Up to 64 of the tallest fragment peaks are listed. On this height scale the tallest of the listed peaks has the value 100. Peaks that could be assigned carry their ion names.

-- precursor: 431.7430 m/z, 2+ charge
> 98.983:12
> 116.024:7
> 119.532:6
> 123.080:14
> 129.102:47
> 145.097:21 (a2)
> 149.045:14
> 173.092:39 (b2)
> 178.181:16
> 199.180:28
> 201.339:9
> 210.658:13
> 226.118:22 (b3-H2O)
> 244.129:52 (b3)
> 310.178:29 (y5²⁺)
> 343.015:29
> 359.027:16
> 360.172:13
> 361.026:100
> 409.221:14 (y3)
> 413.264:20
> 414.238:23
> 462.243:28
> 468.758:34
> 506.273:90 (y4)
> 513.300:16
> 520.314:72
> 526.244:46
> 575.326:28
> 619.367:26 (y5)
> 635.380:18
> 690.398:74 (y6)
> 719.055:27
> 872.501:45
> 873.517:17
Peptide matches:
  TAALPSFR (95%)
Elemental formula: C39H63N11O11
Precursor error: +0.7 ppm
Backbone bonds with an ion: 4 of 7
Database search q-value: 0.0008
Source protein: Cell division cycle 50, isoform A (Cdc50, Q9VXG0)
Position in protein: 252-259
Organism: Drosophila melanogaster
Precursor neutral mass: 861.471 Da

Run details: Sample organism: Drosophila melanogaster. The sample: strain: S2 cells; material: nuclear extract; extract: immunoprecipitation eluate. Digestion enzyme: trypsin. The instrument was Orbitrap Fusion Lumos.